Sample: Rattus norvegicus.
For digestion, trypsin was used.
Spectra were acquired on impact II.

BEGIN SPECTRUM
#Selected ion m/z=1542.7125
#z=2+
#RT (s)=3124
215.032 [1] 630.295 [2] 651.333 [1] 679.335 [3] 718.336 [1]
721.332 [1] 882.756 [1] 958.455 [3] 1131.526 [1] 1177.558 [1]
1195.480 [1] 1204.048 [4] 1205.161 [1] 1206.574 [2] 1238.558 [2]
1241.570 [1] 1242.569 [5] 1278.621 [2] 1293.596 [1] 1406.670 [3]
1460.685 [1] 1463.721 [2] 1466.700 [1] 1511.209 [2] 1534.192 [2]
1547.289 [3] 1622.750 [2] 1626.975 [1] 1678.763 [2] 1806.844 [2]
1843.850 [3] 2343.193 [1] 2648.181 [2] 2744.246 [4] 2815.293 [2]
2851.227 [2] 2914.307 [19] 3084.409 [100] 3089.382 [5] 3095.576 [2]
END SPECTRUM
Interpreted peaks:
630.295: y(6)
958.455: y(10)
1241.570: y(13)
1678.763: y(18)
2744.246: y(29)
2914.307: y(31)
679.335: b(8)
1131.526: b(13)
1278.621: b(14)
1406.670: b(15)
1843.850: b(20)
1177.558: y(13)-CH4SO
1460.685: y(16)-CH4SO
1534.192: precursor-NH3^2
3084.409: precursor
ID: GLP(ox)GPP(ox)GAP(ox)GPQGFQGPPGEPGEP(ox)GASGPM(ox)GPR
How sure: 15%
Close rivals: GLP(ox)GPP(ox)GAP(ox)GPQGFQGPPGEPGEP(ox)GASGP(ox)MGPR [10%]; GLP(ox)GPP(ox)GAP(ox)GPQGFQGPPGEPGEP(ox)GASGPMGP(ox)R [10%]
Localization is not certain.
Observed mass: 3083.410 Da